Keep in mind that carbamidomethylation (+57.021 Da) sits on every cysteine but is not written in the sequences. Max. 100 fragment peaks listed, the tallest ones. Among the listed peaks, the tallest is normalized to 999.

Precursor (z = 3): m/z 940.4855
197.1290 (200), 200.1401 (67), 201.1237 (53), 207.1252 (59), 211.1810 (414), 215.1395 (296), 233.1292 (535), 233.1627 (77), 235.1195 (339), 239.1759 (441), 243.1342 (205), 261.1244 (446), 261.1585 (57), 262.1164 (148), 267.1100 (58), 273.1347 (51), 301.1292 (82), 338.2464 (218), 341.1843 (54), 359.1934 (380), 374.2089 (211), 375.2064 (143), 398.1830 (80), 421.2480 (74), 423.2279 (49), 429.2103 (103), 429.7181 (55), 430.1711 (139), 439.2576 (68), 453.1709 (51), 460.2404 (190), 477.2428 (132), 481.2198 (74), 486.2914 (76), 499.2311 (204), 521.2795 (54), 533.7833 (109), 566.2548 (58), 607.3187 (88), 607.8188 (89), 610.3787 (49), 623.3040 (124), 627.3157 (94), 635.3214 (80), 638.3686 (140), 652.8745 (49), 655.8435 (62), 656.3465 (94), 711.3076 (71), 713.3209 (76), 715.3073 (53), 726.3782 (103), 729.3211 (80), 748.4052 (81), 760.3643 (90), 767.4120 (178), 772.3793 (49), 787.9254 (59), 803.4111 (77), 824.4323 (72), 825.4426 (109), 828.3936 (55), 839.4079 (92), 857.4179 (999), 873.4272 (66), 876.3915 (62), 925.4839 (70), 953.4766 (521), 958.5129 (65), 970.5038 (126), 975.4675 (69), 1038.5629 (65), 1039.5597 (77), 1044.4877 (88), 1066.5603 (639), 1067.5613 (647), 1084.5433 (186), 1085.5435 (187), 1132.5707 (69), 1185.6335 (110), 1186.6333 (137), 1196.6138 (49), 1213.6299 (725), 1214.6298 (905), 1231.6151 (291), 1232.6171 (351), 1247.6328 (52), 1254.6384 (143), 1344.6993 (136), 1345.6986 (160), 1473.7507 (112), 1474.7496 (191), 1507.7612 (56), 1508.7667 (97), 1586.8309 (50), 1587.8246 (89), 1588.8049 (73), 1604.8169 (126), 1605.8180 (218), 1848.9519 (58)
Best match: ELLTVADFEAFTSKDEVVVVGFFEK
Estimated confidence: fairly confident, 90%
Other candidates: -
Mods: none | Theoretical neutral mass: 2818.4317 Da | Error: +1.1 ppm | Bonds covered: 8 of 24 | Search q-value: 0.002 | From protein: Protein disulfide-isomerase (erp57, Q587N3) | Location: 136-160 | Organism: Bombyx mori | Measured neutral mass: 2818.435 Da | Residues the ladder does not order: T4-V5, A6-V18, G21-F22, F23-K25
Fragment assignments:
y3	423.2279
y5	627.3157
y6	726.3782
y7	825.4426
y20++	1132.5707
y22++	1232.6171
y24++	1345.6986
b2	243.1342
b4-H2O	439.2576
a2	215.1395

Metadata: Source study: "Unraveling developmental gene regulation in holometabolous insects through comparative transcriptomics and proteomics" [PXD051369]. Sample organism: Bombyx mori. Recorded for this sample: material: whole animal; time: pupa, day 3 post-pupation; stage: pupa. The digesting enzyme was trypsin. Mass spectrometer Orbitrap Exploris 480, fragmentation HCD.